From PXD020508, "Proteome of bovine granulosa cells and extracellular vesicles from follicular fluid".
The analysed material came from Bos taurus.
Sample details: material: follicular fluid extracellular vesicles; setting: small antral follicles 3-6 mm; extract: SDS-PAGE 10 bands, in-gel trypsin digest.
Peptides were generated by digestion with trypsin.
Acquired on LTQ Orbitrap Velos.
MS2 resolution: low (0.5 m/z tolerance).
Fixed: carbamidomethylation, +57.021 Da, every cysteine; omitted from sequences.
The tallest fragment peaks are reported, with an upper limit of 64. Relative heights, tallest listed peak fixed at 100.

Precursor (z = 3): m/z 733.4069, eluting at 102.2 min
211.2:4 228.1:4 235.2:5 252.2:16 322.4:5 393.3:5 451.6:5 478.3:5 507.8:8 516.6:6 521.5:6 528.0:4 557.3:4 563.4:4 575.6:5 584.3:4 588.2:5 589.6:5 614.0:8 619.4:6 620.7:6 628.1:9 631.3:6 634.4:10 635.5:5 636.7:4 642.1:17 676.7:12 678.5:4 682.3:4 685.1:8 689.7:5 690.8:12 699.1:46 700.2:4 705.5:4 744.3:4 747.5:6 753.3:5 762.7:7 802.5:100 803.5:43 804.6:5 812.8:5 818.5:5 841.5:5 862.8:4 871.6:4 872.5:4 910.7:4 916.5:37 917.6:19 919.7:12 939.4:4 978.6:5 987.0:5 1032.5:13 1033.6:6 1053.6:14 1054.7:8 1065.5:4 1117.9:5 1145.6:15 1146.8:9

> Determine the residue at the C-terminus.
The residue is arginine (R).

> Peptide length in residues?
It contains 19 residues.

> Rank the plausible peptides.
ARWGLAYTLLHNPALQAFR 99%

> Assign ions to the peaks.
| m/z | ion |
|---|---|
| 393.3 | y3 |
| 521.5 | y4 |
| 634.4 | y5 |
| 705.5 | y6 |
| 802.5 | y7 |
| 916.5 | y8 |
| 1053.6 | y9 |
| 228.1 | b2 |
| 818.5 | b7 |
| 919.7 | b8 |
| 1032.5 | b9 |
| 1145.6 | b10 |
| 642.1 | b11++ |
| 699.1 | b12++ |
| 747.5 | b13++ |
| 211.2 | b2-NH3 |
| 507.8 | b9-H2O++ |
| 690.8 | y12++ or b12-NH3++ |
| 635.5 | y5 M+1 |
| 803.5 | y7 M+1 |
| 917.6 | y8 M+1 |
| 1033.6 | b9 M+1 |
| 1054.7 | y9 M+1 |
| 1146.8 | b10 M+1 |

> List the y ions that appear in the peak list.
y3, y4, y5, y6, y7, y8 and y9.

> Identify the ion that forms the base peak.
The peak at m/z 802.5 is the ion y7, which here means the last 7 residues (PALQAFR), charge 1+.

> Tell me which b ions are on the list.
b2, b7, b8, b9, b10, b11, b12 and b13.

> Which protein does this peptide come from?
Receptor for retinol uptake STRA6 (STRA6, Q0V8E7), residues 636 to 654.